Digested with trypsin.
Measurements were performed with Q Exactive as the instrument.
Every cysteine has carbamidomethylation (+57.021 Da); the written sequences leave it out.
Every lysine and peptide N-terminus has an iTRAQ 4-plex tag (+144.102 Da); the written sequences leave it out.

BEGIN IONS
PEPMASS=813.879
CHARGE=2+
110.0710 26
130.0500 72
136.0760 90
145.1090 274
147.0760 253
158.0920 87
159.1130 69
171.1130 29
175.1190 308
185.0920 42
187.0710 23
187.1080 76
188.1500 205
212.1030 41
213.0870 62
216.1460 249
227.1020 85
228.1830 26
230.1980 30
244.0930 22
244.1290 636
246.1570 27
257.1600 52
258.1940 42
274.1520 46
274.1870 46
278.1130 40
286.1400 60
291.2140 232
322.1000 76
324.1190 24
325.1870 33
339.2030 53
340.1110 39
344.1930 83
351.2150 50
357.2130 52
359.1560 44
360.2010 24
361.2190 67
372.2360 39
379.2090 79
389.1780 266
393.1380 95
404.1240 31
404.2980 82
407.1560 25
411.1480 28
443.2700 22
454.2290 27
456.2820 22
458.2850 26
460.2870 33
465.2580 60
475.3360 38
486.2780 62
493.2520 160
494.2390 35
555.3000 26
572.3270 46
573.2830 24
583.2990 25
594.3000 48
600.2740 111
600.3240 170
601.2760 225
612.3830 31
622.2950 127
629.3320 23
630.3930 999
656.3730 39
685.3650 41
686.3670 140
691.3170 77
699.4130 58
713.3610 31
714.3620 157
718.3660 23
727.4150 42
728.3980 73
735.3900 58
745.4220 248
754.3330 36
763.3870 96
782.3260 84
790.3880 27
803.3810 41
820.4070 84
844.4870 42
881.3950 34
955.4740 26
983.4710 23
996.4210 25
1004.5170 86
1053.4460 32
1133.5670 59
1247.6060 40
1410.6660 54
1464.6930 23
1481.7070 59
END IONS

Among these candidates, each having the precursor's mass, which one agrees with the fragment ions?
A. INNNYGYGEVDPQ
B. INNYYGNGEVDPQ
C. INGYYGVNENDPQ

Selected: A, INNNYGYGEVDPQ.

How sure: 0.99
Identified fragments:
m/z 130.0500: y1-NH3
m/z 136.0760: immonium Y
m/z 145.1090: intact tag
m/z 147.0760: y1
m/z 227.1020: y2-NH3
m/z 230.1980: a1
m/z 244.1290: y2
m/z 258.1940: b1
m/z 278.1130: int. GYG
m/z 286.1400: int. GEV
m/z 359.1560: y3
m/z 372.2360: b2
m/z 407.1560: int. GYGE
m/z 458.2850: a3
m/z 486.2780: b3
m/z 572.3270: a4
m/z 583.2990: b4-NH3
m/z 600.3240: b4
m/z 735.3900: a5
m/z 763.3870: b5
m/z 803.3810: b6-NH3
m/z 820.4070: b6
m/z 955.4740: a7
m/z 983.4710: b7